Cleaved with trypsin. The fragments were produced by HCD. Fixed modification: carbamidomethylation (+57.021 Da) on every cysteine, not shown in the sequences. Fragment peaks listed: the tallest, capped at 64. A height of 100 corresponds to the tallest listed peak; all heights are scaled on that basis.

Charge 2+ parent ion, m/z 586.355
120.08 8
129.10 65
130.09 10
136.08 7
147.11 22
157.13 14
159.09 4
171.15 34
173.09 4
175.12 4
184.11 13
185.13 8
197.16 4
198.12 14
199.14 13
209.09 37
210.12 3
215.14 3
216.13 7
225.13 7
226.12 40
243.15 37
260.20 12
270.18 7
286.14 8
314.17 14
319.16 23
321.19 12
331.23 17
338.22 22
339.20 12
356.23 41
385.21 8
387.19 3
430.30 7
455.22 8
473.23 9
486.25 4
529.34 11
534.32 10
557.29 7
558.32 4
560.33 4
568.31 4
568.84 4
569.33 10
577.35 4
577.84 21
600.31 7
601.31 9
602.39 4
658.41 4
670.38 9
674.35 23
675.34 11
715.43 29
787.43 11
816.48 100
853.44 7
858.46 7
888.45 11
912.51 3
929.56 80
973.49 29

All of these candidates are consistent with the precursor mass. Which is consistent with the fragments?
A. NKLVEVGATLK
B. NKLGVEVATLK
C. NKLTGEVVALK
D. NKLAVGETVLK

C fits best. Matched ions (b and y): 8 for A, 8 for B, 12 for C and 8 for D.

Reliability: 99%
Peak annotations: 816.48 y8 | 929.56 y9 | 129.10 y1-H2O | 356.23 b3 | 226.12 b2-NH3 | 243.15 b2 | 171.15 int VV-CO | 715.43 y7 | 338.22 b3-H2O | 147.11 y1 | 577.84 parent-NH3++ | 331.23 y3 | 157.13 int AL-CO | 199.14 int VV | 260.20 y2 | 339.20 b3-NH3 | 321.19 y6-NH3++ | 529.34 y10++ | 130.09 y1-NH3 | 185.13 int AL | 385.21 int GEVV | 286.14 int GEV | 225.13 b2-H2O | 430.30 y4 | 270.18 int VVA | 577.35 parent-H2O++ | 658.41 y6 | 912.51 b9 | 215.14 int LT | 387.19 int TGEV